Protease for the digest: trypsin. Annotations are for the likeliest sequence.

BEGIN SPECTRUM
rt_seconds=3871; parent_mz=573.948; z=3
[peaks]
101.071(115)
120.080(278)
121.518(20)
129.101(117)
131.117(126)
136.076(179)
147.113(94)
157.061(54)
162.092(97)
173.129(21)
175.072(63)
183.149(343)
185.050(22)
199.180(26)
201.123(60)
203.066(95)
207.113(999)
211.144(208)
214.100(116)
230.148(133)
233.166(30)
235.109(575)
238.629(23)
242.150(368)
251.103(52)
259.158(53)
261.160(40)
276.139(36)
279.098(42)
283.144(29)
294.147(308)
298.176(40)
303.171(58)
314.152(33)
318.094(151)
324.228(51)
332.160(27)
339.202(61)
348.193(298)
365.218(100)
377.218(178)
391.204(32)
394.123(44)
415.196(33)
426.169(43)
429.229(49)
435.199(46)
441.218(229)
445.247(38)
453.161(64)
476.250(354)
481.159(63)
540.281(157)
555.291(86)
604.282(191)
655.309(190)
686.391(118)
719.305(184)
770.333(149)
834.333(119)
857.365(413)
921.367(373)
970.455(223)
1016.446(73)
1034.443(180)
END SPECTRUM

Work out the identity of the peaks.
147.113  y1
294.147  y2
441.218  y3
604.282  y4
719.305  y5
834.333  y6
921.367  y7
1034.443  y8
235.109  b2
348.193  b3
476.250  b4
686.391  b6
129.101  y1-H2O
230.148  y2-CH4SO
276.139  y2-H2O
377.218  y3-CH4SO
540.281  y4-CH4SO
655.309  y5-CH4SO
770.333  y6-CH4SO
857.365  y7-CH4SO
970.455  y8-CH4SO
1016.446  y8-H2O
555.291  b5-H2O
207.113  a2
173.129  internal LS-CO
175.072  internal SD-CO
183.149  internal PL-CO
201.123  internal LS
203.066  internal SD
211.144  internal PL
233.166  internal FL-CO
242.150  internal LQ
251.103  internal DY-CO
261.160  internal FL
279.098  internal DY
318.094  internal SDD
324.228  internal PLL
339.202  internal LQP
394.123  internal DDY
426.169  internal DYF
481.159  internal SDDY
101.071  Imm-Q
120.080  Imm-F
136.076  Imm-Y

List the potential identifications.
  SFLQPLLSDDYFM[Oxidation]K | 99%

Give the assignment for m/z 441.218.
Assignment for m/z 441.218: y3, i.e. the last 3 residues (FMK), charge 1+.

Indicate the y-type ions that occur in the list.
y1, y2, y3, y4, y5, y6, y7 and y8.

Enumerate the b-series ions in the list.
b2, b3, b4 and b6.

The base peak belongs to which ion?
m/z 207.113: a2, the first 2 residues (SF), charge 1+, minus CO.